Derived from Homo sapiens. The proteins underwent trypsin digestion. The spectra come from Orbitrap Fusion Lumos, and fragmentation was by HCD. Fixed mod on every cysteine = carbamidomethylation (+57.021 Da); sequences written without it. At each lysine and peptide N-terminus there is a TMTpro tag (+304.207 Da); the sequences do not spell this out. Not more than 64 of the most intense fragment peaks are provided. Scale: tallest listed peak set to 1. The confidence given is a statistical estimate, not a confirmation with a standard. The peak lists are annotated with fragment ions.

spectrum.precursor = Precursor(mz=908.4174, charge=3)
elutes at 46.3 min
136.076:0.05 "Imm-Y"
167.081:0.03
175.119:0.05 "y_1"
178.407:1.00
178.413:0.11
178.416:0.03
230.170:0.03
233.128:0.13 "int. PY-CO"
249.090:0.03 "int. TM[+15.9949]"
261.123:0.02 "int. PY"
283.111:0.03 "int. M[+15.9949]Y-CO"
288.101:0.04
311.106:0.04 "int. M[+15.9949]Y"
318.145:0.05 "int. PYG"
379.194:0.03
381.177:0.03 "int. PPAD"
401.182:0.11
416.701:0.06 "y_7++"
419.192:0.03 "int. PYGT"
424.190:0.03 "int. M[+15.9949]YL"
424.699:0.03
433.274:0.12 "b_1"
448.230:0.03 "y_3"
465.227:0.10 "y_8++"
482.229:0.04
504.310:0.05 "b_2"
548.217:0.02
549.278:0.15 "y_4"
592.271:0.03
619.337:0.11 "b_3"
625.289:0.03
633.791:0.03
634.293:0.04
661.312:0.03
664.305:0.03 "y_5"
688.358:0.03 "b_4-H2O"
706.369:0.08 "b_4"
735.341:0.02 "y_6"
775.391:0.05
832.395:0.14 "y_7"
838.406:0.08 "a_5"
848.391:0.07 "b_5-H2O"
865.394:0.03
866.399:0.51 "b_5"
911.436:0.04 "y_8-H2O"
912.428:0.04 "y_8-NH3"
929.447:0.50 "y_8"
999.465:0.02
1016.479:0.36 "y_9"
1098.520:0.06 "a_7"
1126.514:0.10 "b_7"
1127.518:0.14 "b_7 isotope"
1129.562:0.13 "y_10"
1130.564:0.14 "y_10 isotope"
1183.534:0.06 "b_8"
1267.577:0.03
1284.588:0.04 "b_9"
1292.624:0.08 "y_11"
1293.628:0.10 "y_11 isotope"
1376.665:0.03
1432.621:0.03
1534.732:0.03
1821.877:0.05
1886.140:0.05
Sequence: QADSCPYGTM[+15.9949]YLSPPADTSWR (confident)
Modifications: oxidation on M10
Chemical formula: C112[13C]7H176N28[15N]2O39S2
Calculated monoisotopic mass: 2722.2328 Da
Error: -0.9 ppm
Bonds covered: 18 of 20
Organism: Homo sapiens